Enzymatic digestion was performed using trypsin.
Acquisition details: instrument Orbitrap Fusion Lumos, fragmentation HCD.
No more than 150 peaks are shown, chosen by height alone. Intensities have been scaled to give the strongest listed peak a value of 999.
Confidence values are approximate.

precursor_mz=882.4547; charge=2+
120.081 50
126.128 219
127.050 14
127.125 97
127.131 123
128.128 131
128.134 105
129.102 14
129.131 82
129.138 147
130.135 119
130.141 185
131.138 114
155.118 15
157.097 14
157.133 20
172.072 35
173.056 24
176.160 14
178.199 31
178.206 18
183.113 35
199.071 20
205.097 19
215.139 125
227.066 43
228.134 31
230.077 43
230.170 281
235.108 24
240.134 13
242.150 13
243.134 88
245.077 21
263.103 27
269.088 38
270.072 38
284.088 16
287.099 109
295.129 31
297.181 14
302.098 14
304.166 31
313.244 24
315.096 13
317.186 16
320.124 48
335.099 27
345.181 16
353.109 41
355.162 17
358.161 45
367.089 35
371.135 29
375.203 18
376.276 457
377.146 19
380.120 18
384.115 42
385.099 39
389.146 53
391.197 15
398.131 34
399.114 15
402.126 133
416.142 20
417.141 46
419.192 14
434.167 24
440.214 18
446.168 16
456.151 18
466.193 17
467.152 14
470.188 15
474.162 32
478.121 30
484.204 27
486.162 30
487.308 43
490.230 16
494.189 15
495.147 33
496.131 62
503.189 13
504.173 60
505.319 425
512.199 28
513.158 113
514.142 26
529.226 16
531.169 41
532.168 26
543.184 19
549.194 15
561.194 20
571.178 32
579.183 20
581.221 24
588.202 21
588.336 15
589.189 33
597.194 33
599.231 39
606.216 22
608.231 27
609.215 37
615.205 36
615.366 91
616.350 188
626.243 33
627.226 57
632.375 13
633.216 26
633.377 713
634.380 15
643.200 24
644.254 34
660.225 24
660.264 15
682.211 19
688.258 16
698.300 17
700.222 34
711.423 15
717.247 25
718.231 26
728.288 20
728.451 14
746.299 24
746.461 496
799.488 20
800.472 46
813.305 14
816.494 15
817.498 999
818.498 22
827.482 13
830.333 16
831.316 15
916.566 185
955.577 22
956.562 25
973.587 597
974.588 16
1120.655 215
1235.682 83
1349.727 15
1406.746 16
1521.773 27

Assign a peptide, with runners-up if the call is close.
IEDGNDFGVAIQEK[TMT6plex]
How sure: confident, 99%

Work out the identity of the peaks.
120.081 immonium F, 126.128 reporter ion, 127.125 reporter ion, 127.131 reporter ion, 128.128 reporter ion, 128.134 reporter ion, 129.102 internal GV-CO, 129.131 reporter ion, 129.138 reporter ion, 130.135 reporter ion, 130.141 reporter ion, 131.138 reporter ion, 157.097 internal GV, 172.072 internal GN, 173.056 internal DG, 205.097 internal FG, 215.139 a2, 227.066 internal ED-H2O, 228.134 internal GVA, 230.077 internal ND, 230.170 whole tag, 235.108 internal DF-CO, 242.150 internal IQ, 243.134 b2, 245.077 internal ED, 263.103 internal DF, 284.088 internal EDG-H2O, 287.099 internal DGN, 302.098 internal EDG, 304.166 internal FGV, 320.124 internal DFG, 358.161 b3, 375.203 internal FGVA, 376.276 y1, 377.146 internal NDF, 402.126 internal DGND, 416.142 internal EDGN, 419.192 internal DFGV, 434.167 internal GNDF, 487.308 y2-H2O, 505.319 y2, 512.199 b5-NH3, 529.226 b5, 615.366 y3-H2O, 616.350 y3-NH3, 626.243 b6-H2O, 627.226 b6-NH3, 633.377 y3, 634.380 y3 13C, 644.254 b6, 728.451 y4-H2O, 746.461 y4, 799.488 y5-H2O, 800.472 y5-NH3, 817.498 y5, 818.498 y5 13C, 830.333 b8-H2O, 831.316 b8-NH3, 916.566 y6, 955.577 y7-H2O, 956.562 y7-NH3, 973.587 y7, 974.588 y7 13C, 1120.655 y8, 1235.682 y9, 1349.727 y10, 1406.746 y11, 1521.773 y12

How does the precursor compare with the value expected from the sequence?
Compared with the calculated m/z (882.4543), the error amounts to +0.5 ppm.

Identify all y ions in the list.
y1, y2, y3, y4, y5, y6, y7, y8, y9, y10, y11 and y12.